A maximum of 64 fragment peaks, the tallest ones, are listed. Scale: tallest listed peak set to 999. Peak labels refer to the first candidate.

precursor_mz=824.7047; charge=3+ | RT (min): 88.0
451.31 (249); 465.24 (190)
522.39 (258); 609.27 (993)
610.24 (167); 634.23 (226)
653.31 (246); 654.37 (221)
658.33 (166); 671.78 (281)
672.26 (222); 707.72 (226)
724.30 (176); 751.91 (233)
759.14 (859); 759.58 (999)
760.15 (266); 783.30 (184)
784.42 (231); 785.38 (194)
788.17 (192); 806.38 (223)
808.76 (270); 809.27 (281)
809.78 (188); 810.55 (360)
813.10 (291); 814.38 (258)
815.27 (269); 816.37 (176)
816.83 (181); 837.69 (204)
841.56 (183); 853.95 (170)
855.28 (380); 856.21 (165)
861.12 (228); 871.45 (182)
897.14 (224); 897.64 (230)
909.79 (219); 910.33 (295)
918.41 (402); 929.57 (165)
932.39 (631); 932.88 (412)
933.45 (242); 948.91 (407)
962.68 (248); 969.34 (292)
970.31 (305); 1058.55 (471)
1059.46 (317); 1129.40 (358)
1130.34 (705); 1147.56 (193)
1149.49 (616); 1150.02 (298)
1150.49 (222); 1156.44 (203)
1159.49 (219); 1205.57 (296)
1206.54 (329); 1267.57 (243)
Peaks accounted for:
  609.27 y5
  724.30 y6
  855.28 y7
  970.31 y8
  1130.34 y9
  1267.57 y10
  634.23 y10++
  707.72 y11++
  910.33 y14++
  653.31 b3
  929.57 b5
  1058.55 b6
  1205.57 b7
  671.78 b8++
  751.91 b9++
  809.27 b10++
  932.39 b12++
  1149.49 b16++
  610.24 y5 M+1
  856.21 y7 M+1
  1059.46 b6 M+1
Matches:
1. [TMTpro]-SFNYIEFHC[Carbamidomethyl]N[Deamidated]MDGYVDR: 0.98
Modified residues: a TMTpro tag on the N-terminus, carbamidomethylation on C9 and deamidation on N10; Theoretical neutral mass: 2471.0847 Da; Error: +3.1 ppm; Measured neutral mass: 2471.092 Da

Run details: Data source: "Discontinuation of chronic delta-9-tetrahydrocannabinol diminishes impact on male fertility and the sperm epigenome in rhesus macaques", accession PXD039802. The analysed material came from Macaca mulatta. Adult male rhesus macaques consumed daily THC edibles with stepwise dose increases, then stopped THC; each animal served as its own control. Seminal fluid was sampled before THC, at moderate and heavy THC doses, and after discontinuation, and compared by TMT quantitative proteomics. Sample conditions: run type: fraction series; material: seminal fluid; mixed conditions: pre-THC, moderate THC, heavy THC and post-discontinuation samples plus pooled reference. The digest was prepared with trypsin. Measured on Orbitrap Fusion. Fragment m/z values are accurate only to about 0.5.